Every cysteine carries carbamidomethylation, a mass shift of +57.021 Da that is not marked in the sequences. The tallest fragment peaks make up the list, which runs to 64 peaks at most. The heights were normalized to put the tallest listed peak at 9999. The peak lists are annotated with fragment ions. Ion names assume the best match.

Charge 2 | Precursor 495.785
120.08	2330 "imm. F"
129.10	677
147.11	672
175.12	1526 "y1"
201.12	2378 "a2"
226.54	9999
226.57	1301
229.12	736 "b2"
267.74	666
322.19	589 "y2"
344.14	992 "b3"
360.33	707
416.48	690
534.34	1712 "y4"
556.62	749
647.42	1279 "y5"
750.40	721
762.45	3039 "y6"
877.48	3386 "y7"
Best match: IDDIVIFR [99%]
PTMs: none
Molecular formula: C46H75N11O13

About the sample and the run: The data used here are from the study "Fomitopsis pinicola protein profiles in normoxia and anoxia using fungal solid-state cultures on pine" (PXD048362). The analysed material came from Fomitopsis pinicola. Enzymatic digestion was performed using trypsin. Instrument = Orbitrap Exploris 480.